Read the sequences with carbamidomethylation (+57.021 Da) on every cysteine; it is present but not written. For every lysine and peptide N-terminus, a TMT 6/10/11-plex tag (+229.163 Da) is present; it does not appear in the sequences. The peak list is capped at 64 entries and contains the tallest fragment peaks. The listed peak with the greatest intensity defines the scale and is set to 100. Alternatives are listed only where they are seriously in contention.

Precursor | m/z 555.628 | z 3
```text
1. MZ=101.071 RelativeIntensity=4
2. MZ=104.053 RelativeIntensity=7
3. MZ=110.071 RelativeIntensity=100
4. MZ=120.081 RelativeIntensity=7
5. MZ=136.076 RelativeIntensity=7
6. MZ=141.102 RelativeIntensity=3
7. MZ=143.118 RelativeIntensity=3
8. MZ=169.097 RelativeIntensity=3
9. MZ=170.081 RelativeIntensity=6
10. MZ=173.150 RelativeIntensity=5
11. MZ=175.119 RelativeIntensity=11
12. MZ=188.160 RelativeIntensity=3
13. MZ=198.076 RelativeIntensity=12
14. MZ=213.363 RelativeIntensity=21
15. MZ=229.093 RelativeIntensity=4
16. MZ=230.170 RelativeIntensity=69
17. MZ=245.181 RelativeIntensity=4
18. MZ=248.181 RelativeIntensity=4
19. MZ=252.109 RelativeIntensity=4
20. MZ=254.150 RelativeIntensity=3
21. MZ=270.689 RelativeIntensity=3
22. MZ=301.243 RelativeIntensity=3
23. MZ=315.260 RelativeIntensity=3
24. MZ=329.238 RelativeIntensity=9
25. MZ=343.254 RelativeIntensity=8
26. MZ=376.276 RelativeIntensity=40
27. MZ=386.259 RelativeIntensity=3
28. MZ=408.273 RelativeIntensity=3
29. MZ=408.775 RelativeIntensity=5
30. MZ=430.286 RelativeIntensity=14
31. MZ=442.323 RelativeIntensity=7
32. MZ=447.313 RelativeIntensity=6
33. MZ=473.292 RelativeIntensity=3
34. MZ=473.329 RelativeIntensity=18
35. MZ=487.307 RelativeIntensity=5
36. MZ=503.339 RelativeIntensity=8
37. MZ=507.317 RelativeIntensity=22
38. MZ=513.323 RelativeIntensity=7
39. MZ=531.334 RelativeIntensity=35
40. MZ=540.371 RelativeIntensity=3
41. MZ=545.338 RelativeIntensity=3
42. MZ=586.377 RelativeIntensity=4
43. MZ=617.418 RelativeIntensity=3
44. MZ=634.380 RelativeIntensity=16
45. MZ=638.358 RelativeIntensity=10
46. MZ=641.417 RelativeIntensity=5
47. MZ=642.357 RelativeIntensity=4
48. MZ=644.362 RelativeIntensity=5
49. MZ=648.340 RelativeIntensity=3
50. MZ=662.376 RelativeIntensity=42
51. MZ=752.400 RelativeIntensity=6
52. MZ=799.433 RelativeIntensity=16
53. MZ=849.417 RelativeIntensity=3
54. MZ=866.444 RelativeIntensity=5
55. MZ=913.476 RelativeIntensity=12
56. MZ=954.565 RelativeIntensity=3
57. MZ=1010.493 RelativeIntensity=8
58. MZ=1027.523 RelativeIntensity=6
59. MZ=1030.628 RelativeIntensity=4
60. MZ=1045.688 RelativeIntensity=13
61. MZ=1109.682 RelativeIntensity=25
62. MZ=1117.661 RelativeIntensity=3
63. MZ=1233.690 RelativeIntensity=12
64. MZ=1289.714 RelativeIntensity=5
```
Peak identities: 110.071: immonium H, 230.170: intact tag, 662.376: b4, 376.276: y1, 531.334: b3, 507.317: y2, 799.433: b5, 634.380: a4, 430.286: b2, 913.476: b6, 638.358: y3, 343.254: b1, 503.339: a3, 1010.493: b7-17, 513.323: b3-18, 104.053: immonium M, 1027.523: b7, 752.400: y4, 644.362: b4-18, 866.444: y5, 252.109: internal-HN, 229.093: internal-NN, 315.260: a1, 849.417: y5-17
Suggested sequence: LSTMHNNMMK - firm, 99%
Modified residues: only the fixed ones; Monoisotopic mass: 1663.8614 Da; Protein match: Protein diaphanous homolog 2 (DIAPH2, O60879); Residues: 961-970; Protein's organism: Homo sapiens; Precursor neutral mass: 1663.862 Da

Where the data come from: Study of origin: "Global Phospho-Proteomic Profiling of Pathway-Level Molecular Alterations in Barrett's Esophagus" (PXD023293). Sample origin: Homo sapiens. Sample details: material: esophageal biopsy; multiplexed: Barrett's esophagus, paired adjacent normal and non-Barrett's control biopsies. Protease used: trypsin. Recorded on Q Exactive HF-X. The software merged each recognised isotope cluster into one peak at charge 1.